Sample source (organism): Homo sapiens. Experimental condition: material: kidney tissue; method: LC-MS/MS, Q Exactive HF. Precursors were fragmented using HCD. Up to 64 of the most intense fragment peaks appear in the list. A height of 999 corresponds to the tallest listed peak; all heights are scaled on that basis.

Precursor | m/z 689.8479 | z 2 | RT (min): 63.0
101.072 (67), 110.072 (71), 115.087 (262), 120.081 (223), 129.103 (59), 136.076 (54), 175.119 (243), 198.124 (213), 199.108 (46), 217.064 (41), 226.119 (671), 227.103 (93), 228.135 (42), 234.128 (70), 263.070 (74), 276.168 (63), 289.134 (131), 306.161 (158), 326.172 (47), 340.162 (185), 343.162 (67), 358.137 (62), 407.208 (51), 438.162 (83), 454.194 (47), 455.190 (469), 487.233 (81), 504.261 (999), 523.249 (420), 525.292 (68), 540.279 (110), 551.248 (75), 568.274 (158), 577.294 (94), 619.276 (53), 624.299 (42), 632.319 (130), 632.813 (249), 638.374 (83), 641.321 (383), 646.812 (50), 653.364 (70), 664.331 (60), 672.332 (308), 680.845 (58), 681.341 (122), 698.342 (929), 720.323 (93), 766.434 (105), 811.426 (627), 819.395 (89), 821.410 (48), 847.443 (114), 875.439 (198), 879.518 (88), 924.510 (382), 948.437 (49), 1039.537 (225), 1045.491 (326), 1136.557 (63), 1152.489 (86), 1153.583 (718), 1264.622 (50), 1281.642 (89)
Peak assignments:
175.119,y1
276.168,y2
407.208,y3
504.261,y4
641.321,y5
698.342,y6
811.426,y7
924.510,y8
1039.537,y9
1153.583,y10
577.294,y10^2
1281.642,y11
226.119,b2
340.162,b3
455.190,b4
568.274,b5
875.439,b8
487.233,y4-NH3
624.299,y5-NH3
1136.557,y10-NH3
1264.622,y11-NH3
632.319,y11-H2O^2
632.813,y11-NH3^2
438.162,b4-NH3
551.248,b5-NH3
664.331,b6-NH3
198.124,a2
540.279,a5
847.443,a8
680.845,parent-H2O^2
681.341,parent-NH3^2
343.162,int. NDL
358.137,int. QND
101.072,imm. Q
110.072,imm. H
Call: PQNDLLGHPMTR (high, 99%)
Modifications: none | Chemical formula: C58H95N19O18S | Precursor mass error: -0.8 ppm | Backbone bonds with an ion: 11 of 11 | Precursor neutral mass: 1377.681 Da